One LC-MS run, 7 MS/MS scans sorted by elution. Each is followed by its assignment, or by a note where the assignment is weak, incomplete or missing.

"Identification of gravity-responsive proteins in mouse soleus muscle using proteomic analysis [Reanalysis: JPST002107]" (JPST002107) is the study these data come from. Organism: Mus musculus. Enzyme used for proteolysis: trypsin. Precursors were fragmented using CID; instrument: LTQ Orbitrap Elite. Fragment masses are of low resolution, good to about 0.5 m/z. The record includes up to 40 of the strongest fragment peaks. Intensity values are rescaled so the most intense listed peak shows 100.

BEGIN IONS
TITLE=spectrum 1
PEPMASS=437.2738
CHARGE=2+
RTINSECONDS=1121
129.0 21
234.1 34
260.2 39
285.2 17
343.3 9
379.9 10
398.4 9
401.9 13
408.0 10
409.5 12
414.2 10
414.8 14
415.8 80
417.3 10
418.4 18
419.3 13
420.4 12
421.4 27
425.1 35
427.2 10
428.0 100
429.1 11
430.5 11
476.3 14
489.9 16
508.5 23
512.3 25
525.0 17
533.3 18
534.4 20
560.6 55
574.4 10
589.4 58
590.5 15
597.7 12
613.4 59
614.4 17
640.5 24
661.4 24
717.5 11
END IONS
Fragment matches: no assignments
Matches: unknown
Precursor neutral mass: 872.533 Da

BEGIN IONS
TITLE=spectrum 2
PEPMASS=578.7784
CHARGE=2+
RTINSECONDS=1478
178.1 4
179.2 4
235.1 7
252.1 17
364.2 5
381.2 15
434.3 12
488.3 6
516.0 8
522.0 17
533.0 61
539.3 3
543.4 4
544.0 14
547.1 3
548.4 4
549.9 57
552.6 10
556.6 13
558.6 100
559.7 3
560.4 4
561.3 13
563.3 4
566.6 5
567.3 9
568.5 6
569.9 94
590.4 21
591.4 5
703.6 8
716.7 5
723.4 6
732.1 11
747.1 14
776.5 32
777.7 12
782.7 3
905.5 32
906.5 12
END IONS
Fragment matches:
- 235.1: b2-NH3
- 252.1: b2
- 364.2: b3-NH3
- 381.2: b3
- 434.3: y4
- 522.0: y9++
- 539.3: a4
- 567.3: b4
- 569.9: prec-H2O++
- 590.4: y6
- 591.4: y6 isotope
- 723.4: b6
- 776.5: y7
- 905.5: y8
- 906.5: y8 isotope
Matches:
- [+57.0215]-GHEWGVTTGR	50%
- GH[+57.0215]EWGVTTGR	25%
Precursor neutral mass: 1155.542 Da

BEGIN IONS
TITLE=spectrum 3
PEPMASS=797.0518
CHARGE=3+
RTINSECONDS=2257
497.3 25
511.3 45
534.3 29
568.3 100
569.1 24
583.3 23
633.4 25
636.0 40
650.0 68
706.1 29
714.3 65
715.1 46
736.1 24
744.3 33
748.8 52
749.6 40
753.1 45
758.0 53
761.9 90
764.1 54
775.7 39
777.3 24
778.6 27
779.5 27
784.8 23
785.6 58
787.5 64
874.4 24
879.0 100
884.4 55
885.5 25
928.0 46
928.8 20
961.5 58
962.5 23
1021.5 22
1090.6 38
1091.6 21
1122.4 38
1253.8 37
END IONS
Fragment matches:
- 511.3: b9++
- 534.3: y5
- 568.3: b10++
- 583.3: b5
- 633.4: y6
- 650.0: b11++
- 714.3: b12++
- 753.1: y13++
- 758.0: b13++
- 874.4: y8
- 884.4: b8
- 885.5: b8 isotope
- 928.0: b16++
- 961.5: y9
- 962.5: y9 isotope
- 1021.5: b9
- 1090.6: y10
- 1091.6: y10 isotope
- 1253.8: y11
Matches:
- RAPEEVSDHNYESIQVTSAQK as its M+1 isotope	85%
Intensity explained: 48%
Precursor neutral mass: 2388.134 Da (M+1 peak)

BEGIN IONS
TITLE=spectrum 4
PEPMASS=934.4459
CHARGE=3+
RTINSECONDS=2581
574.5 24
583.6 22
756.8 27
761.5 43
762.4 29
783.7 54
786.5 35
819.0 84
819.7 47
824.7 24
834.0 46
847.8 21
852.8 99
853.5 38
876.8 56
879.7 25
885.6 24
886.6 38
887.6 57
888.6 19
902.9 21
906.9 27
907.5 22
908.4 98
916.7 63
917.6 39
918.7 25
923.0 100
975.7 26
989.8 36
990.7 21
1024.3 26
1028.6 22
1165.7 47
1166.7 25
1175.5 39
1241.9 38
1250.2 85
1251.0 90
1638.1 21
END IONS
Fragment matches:
- 583.6: y11++
- 761.5: b12++
- 819.0: b13++
- 824.7: a6
- 834.0: b21+++
- 852.8: b6
- 887.6: b14++
- 906.9: y17++ or b15-H2O++
- 975.7: y18++
- 989.8: b7
- 990.7: b7 isotope
- 1024.3: b17++
- 1028.6: y10
- 1165.7: y11
- 1166.7: y11 isotope
- 1250.2: b21++
Matches:
- [+57.0215]-LRQFHLHWGSSDDHGSEHTVDGVK	25%
- LRQFH[+57.0215]LHWGSSDDHGSEHTVDGVK	10%
Precursor neutral mass: 2800.316 Da

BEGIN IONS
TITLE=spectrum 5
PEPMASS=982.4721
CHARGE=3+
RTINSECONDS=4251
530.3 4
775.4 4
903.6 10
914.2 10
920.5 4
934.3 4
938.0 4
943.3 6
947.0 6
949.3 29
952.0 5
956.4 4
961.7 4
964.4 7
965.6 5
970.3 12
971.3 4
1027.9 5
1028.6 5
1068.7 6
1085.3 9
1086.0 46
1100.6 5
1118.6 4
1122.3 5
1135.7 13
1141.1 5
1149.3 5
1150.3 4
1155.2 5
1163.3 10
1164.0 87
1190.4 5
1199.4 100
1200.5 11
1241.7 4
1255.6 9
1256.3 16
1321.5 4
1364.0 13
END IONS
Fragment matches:
- 530.3: b5-H2O
- 775.4: b8
- 903.6: y26-H2O+++
- 914.2: y17++
- 920.5: y8-NH3
- 970.3: y18++
- 1027.9: y19++
- 1085.3: y20++
- 1100.6: b11-H2O
- 1118.6: b11
- 1164.0: y22++
- 1199.4: y23++
- 1255.6: y24++
- 1364.0: y26++
Matches:
- FASEIAGVDDLGTTGRGNDMQVGTYIEK as its M+1 isotope	55%
- FASEIAGVDDLGTTGRGN[+0.9840]DMQVGTYIEK	20%
- FASEIAGVDDLGTTGRGNDMQ[+0.9840]VGTYIEK	5%
Precursor neutral mass: 2944.394 Da (M+1 peak)

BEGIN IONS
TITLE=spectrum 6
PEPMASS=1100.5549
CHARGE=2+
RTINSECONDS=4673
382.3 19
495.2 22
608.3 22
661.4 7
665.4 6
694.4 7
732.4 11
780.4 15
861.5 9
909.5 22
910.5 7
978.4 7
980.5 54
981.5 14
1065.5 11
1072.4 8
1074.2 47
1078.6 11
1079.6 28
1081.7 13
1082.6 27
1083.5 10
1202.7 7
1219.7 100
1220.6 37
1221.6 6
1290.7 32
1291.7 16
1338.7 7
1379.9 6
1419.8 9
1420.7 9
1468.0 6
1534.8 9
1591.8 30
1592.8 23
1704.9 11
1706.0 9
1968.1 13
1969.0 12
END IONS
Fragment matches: no assignments
Matches: no peptide assigned
Precursor neutral mass: 2199.095 Da

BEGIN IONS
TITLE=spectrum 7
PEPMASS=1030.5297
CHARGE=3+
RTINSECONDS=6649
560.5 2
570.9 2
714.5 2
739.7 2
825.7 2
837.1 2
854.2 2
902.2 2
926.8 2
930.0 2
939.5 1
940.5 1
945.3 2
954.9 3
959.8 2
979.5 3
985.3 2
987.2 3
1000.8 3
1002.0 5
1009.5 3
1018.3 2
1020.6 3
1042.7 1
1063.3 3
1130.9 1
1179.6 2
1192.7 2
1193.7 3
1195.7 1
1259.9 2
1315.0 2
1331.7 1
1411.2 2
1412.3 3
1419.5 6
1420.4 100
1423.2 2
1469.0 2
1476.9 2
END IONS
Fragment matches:
- 954.9: y8
Matches:
- HIPDEIFLLTAEQIAQEVSEQHLSQGR as its M+1 isotope	70%
Precursor neutral mass: 3088.567 Da (M+1 peak)